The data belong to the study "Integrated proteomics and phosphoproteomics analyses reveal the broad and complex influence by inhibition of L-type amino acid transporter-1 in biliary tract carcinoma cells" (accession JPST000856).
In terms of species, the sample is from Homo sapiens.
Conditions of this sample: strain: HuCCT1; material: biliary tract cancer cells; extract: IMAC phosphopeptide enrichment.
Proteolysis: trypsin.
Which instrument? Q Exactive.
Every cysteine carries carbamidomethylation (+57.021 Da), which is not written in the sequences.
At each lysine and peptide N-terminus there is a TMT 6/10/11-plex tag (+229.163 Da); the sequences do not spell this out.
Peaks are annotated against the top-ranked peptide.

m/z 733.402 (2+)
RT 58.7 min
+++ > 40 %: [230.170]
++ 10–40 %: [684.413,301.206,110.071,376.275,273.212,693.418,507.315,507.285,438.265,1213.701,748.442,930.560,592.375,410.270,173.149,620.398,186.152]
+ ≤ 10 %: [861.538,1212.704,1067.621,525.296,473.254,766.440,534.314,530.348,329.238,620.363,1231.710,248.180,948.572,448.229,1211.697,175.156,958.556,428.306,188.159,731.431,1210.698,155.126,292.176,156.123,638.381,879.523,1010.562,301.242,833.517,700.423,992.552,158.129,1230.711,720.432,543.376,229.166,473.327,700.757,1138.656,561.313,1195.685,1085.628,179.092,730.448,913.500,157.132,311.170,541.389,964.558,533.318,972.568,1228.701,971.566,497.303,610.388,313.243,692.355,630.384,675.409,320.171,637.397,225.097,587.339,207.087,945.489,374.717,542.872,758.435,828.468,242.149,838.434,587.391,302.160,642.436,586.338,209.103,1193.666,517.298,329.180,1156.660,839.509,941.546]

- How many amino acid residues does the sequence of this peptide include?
  8 residues.

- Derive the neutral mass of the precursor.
  Subtract 1.00728 from the m/z and multiply the result by 2: 1464.789 Da.

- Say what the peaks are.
  cleaved tag (230.170), precursor-98(2+) (684.413), b1 (301.206), H immonium (110.071), y1 (376.275), a1 (273.212), y2 (507.315), b3-98 (507.285), b2 (438.265), y6-98 (930.560), a2 (410.270), y3 (620.398), y5 (861.538), y7-98 (1067.621), y7-98(2+) (534.314), y4-17 (731.431), b7-98 (992.552), y4-18 (730.448), b5-98(2+) (374.717), int IQ (242.149)

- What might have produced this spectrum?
  * AHS[Phospho]IQIMK, very strong, 99%

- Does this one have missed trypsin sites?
  It has none.